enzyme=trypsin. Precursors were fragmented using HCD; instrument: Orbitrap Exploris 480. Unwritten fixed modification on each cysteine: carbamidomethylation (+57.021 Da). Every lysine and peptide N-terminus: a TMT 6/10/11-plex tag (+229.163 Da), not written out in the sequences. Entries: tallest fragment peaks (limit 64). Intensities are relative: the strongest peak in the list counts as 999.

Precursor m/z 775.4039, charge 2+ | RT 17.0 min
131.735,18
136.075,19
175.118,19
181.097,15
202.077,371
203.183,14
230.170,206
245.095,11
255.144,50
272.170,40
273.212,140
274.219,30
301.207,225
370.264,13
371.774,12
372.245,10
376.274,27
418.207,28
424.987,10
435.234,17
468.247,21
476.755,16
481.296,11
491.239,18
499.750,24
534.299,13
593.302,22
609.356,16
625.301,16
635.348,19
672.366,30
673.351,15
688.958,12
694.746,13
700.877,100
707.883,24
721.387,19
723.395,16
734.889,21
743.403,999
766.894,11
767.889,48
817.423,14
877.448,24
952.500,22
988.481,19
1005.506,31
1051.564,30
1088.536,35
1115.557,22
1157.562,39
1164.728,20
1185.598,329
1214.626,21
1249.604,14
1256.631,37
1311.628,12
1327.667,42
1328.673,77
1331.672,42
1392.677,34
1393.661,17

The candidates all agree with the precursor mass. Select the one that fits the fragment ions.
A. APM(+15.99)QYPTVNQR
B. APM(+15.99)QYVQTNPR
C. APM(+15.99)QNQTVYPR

Candidate C, APM(+15.99)QNQTVYPR.

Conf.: almost certain
Ion assignments: {"136.075": "Y immonium", "175.118": "y(1)", "230.170": "cleaved tag", "255.144": "y(2)-NH3", "272.170": "y(2)", "273.212": "a(1)", "301.207": "b(1)", "370.264": "a(2)", "418.207": "y(3)-NH3", "435.234": "y(3)", "481.296": "b(3)-CH4SO", "534.299": "y(4)", "593.302": "y(10)-CH4SO^2", "609.356": "b(4)-CH4SO", "625.301": "y(10)^2", "635.348": "y(5)", "673.351": "b(4)", "723.395": "b(5)-CH4SO", "743.403": "parent-CH4SO^2", "766.894": "parent-NH3^2", "877.448": "y(7)", "952.500": "b(7)-CH4SO", "988.481": "y(8)-NH3", "1005.506": "y(8)", "1051.564": "b(8)-CH4SO", "1088.536": "y(9)-CH4SO", "1115.557": "b(8)", "1185.598": "y(10)-CH4SO", "1214.626": "b(9)-CH4SO", "1249.604": "y(10)"}